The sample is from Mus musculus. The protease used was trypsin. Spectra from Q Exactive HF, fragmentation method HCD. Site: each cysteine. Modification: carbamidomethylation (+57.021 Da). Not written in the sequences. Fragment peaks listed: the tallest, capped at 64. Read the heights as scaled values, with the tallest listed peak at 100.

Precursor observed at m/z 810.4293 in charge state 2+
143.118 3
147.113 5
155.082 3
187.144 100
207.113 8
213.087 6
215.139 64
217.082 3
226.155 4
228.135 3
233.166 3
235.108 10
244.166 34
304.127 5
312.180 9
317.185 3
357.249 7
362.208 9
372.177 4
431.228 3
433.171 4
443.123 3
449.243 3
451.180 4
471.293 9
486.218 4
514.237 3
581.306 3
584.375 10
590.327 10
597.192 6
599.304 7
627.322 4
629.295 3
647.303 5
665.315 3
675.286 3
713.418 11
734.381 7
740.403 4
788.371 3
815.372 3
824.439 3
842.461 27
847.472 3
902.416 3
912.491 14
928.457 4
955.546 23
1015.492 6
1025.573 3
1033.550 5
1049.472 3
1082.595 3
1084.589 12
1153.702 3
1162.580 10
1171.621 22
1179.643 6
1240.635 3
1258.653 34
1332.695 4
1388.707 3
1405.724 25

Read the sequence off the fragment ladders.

Precursor neutral mass is 1618.844 Da (m/z 810.4293, charge state 2+).

y series | from C-terminus | start H2O + H+ (19.018):
y1 147.113: +128.095 = K
y2 244.166: +97.053 = P
y3 357.249: +113.083 = L/I
y4 471.293: +114.044 = N
y5 584.375: +113.082 = L/I
y6 713.418: +129.043 = E
y7 842.461: +129.043 = E
y8 955.546: +113.085 = L/I
y9 1084.589: +129.043 = a mass that would fit E
y10 1171.621: +87.032 = S
y11 1258.653: +87.032 = S
y12 1405.724: +147.071 = F
Remainder from the last y ion to MH+: 214.13 = maybe L/I + T; order not shown

b fragments, read from the N-terminus, starting with one proton (1.007):
b2 215.139: +214.132 = maybe L/I + T; order not shown
b3 362.208: +147.069 = F
b4 449.243: +87.035 = S
b6 665.315: +216.072 = maybe D + T, or E + S; order not shown

These singly charged ions give only part of the sequence: [gap 214.132]FSS[gap 129.043]LEELNLPK. I and L are not distinguished.

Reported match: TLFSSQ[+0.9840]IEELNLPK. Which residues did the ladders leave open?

TL weighs 214.132, for the gap of 214.132.
Q[+0.9840] weighs 129.043, for the gap of 129.043.
Whole peptide: calculated 1618.845 Da, measured 1618.844.

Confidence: secure
Ions assigned: 147.113 (y1); 187.144 (a2); 207.113 (internal-FS-28); 215.139 (b2); 217.082 (internal-SQ[+0.9840]); 226.155 (y2-18); 228.135 (internal-LN); 235.108 (internal-FS); 244.166 (y2); 357.249 (y3); 362.208 (b3); 372.177 (internal-Q[+0.9840]IE); 431.228 (b4-18); 449.243 (b4); 451.180 (internal-FSSQ[+0.9840]); 471.293 (y4); 486.218 (internal-EELN); 584.375 (y5); 647.303 (b6-18); 665.315 (b6); 713.418 (y6); 842.461 (y7); 955.546 (y8); 1084.589 (y9); 1171.621 (y10); 1240.635 (y11-18); 1258.653 (y11); 1388.707 (y12-17); 1405.724 (y12)